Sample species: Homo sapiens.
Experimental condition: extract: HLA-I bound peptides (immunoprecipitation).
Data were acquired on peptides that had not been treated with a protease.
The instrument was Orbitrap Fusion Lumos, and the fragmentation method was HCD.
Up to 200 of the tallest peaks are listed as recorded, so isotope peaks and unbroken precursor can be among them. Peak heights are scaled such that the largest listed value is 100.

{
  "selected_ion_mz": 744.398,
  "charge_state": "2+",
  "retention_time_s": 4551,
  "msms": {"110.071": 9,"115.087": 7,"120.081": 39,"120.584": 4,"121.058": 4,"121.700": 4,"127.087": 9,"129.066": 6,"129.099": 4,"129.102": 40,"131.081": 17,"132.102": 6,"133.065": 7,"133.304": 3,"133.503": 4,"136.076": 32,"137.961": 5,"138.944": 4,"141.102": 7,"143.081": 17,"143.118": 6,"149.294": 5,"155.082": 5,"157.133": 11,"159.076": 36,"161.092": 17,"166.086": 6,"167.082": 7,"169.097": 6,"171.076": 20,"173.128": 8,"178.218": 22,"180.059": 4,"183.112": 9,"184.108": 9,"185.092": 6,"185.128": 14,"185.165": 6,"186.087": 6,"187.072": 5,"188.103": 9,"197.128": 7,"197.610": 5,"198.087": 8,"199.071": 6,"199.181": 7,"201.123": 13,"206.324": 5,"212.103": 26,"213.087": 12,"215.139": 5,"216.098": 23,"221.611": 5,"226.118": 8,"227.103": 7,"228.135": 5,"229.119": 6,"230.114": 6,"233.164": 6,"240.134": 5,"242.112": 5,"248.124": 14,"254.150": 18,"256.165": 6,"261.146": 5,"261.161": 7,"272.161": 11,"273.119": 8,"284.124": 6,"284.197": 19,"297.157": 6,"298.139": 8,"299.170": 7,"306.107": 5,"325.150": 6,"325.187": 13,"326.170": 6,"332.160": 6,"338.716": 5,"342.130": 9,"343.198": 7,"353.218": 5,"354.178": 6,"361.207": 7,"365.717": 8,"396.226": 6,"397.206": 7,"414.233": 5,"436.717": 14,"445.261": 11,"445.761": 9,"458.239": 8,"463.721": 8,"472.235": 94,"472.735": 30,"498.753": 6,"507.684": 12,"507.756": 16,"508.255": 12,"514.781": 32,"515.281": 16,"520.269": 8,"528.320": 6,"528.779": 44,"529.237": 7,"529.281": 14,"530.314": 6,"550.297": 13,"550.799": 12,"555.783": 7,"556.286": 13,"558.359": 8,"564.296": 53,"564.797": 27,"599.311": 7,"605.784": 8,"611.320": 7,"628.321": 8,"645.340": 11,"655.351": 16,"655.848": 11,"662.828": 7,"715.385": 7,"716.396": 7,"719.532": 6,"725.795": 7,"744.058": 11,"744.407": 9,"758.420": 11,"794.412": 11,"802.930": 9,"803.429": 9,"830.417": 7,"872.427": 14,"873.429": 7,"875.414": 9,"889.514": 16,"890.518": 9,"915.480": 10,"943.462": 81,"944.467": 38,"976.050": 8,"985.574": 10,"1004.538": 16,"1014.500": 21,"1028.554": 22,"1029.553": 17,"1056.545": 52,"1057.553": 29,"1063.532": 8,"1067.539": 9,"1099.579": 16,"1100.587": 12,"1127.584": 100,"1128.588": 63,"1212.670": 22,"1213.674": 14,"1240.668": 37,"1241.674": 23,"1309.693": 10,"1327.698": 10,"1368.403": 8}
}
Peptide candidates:
1. PDELRFNAIALSAA (very high)
Chemical formula: C66H106N18O21; Bonds covered: 9 of 13; Protein match: Ubiquitin carboxyl-terminal hydrolase isozyme L3 (UCHL3, P15374); Protein's organism: Homo sapiens; Stretches of unproven order: P1-D2, L4-R5, F6-N7
Fragment matches: imm. F = 120.081, internal SA-CO = 131.081, y2-H2O = 143.081, internal AI-CO = 157.133, internal SA = 159.076, y2 = 161.092, internal LS-CO = 173.128, internal LS-H2O = 183.112, a2 = 185.092, internal AI = 185.128, internal NA = 186.087, internal LS = 201.123, b2 = 213.087, y3-H2O = 230.114, y3 = 248.124, internal ALS-H2O = 254.150, internal AIA = 256.165, internal ALS = 272.161, internal NAI = 299.170, b3 = 342.130, y4-H2O = 343.198, y4 = 361.207, y5-H2O = 414.233, b7(2+) = 436.717, b8-NH3(2+) = 463.721, b8(2+) = 472.235, b8(2+) M+1 = 472.735, b9-NH3(2+) = 520.269, b9(2+) = 528.779, b9(2+) M+1 = 529.281, b10-NH3(2+) = 555.783, b10(2+) = 564.296, b10(2+) M+1 = 564.797, b5 = 611.320, b12-H2O(2+) = 655.351, b12-H2O(2+) M+1 = 655.848, b7 = 872.427, b7 M+1 = 873.429, b8 = 943.462, b8 M+1 = 944.467, a9 = 1028.554, a9 M+1 = 1029.553, b9 = 1056.545, b9 M+1 = 1057.553, b10 = 1127.584, b10 M+1 = 1128.588, a11 = 1212.670, a11 M+1 = 1213.674, b11 = 1240.668, b11 M+1 = 1241.674, b12-H2O = 1309.693, b12 = 1327.698